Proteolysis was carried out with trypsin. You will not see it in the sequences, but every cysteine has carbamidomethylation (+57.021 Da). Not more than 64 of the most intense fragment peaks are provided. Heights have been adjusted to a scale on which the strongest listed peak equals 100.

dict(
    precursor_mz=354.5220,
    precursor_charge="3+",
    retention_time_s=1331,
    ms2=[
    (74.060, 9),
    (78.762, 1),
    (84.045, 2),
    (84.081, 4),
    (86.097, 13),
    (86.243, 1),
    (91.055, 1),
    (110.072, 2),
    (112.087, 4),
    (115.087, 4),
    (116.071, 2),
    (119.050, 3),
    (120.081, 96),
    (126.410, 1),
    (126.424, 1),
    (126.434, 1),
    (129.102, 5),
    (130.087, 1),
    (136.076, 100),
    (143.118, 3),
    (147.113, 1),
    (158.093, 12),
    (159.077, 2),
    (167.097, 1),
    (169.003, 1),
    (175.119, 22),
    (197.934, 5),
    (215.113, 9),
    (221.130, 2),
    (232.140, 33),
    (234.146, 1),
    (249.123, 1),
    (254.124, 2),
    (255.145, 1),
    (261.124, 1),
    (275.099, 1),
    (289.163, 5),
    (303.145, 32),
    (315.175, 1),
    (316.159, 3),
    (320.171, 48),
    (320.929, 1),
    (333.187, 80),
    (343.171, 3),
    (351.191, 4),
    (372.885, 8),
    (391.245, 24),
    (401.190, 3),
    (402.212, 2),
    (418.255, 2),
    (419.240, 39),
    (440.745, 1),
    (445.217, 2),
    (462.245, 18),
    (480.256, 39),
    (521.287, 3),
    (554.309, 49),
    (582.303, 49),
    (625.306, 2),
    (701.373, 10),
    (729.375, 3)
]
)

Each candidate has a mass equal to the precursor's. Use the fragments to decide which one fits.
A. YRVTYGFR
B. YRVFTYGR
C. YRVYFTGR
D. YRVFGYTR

Pick C, YRVYFTGR. Per candidate, the matched b and y ions number 3 for A, 4 for B, 9 for C and 3 for D.

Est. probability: 99%
Fragment assignments: 74.06 -> imm T | 112.09 -> imm R-NH3 | 120.08 -> imm F | 136.08 -> imm Y | 158.09 -> y1-NH3+ | 159.08 -> internal TG | 167.10 -> y3++ | 175.12 -> y1+ | 215.11 -> y2-NH3+ | 221.13 -> internal FT-CO | 232.14 -> y2+ | 249.12 -> internal FT | 303.15 -> b2-NH3+ | 315.18 -> y3-H2O+ | 316.16 -> y3-NH3+ | 320.17 -> b2+ | 333.19 -> y3+ | 391.25 -> a3+ | 402.21 -> b3-NH3+ | 419.24 -> b3+ | 440.75 -> y7-H2O++ | 462.25 -> y4-H2O+ | 480.26 -> y4+ | 554.31 -> a4+ | 582.30 -> b4+ | 625.31 -> y5-H2O+ | 701.37 -> a5+ | 729.38 -> b5+